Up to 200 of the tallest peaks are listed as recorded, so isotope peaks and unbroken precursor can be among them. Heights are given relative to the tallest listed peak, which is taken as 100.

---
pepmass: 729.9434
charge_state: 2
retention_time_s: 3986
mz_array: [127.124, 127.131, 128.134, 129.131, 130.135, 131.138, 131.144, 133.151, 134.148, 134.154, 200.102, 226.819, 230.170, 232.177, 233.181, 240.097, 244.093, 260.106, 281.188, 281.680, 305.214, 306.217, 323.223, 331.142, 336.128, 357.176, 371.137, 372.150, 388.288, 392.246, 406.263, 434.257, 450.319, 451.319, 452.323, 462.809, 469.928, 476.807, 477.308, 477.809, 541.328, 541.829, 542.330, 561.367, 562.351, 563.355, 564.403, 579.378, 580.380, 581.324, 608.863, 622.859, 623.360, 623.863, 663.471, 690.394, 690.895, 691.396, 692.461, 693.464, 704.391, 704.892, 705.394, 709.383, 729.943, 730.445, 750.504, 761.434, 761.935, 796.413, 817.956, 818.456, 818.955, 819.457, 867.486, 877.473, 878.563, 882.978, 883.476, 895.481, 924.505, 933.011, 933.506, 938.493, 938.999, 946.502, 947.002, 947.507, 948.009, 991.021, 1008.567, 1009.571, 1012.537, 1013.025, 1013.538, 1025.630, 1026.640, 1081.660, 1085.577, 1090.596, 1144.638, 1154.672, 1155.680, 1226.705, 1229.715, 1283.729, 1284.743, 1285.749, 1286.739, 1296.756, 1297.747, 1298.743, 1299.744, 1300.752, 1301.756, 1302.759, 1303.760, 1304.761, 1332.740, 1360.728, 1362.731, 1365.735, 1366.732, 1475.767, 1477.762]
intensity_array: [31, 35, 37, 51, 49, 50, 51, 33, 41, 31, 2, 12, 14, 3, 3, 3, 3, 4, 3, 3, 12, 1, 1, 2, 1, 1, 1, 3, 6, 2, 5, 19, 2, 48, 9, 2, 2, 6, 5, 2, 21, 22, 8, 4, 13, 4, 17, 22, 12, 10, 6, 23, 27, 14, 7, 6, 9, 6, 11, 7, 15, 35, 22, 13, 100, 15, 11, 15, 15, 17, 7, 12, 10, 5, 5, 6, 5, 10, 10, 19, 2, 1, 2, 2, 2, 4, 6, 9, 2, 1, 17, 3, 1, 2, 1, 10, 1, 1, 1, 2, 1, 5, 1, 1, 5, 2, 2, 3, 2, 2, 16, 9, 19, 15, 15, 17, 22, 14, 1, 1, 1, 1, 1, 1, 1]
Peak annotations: 451.32: y1+ +K(tmtpro); 564.40: y2+ +L; 663.47: y3+ +V; 750.50: y4+ +S; 878.56: y5+ +Q; 1025.63: y6+ +F; 434.26: b1+ +(tmtpro)-E; 581.32: b2+ +F; 709.38: b3+ +Q; 796.41: b4+ +S; 895.48: b5+ +V; 1008.57: b6+ +L; 877.47: b5-H2O+; 406.26: a1+; 867.49: a5+; 729.94: precursor++; 305.21: tag ion; 127.12: reporter; 127.13: reporter; 128.13: reporter; 129.13: reporter; 130.14: reporter; 131.14: reporter; 131.14: reporter; 133.15: reporter; 134.15: reporter; 134.15: reporter; 306.22: tag ion 13C; 452.32: y1+ 13C; 730.45: precursor++ 13C; 1009.57: b6+ 13C; 1026.64: y6+ 13C
Proposed sequence: (tmtpro)-EFQSVLK(tmtpro) (firm, 99%)
Matched intensity: 54%
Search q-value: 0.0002
Protein: Aspartate ammonia-lyase (aspA, Q6MJC4)
Protein positions: 184-190
Taxon: Bdellovibrio bacteriovorus
Measured neutral mass: 1457.872 Da
Order taken from the database: none

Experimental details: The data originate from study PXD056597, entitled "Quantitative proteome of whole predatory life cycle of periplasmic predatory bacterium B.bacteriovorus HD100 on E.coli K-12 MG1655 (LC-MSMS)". Derived from Bdellovibrio bacteriovorus HD100. Sample conditions: strain: HD100 and K-12 MG1655; material: cell pellet; genotype: wild type; medium: Ca/HEPES buffer. Digested with trypsin. MS used: Orbitrap Fusion Lumos.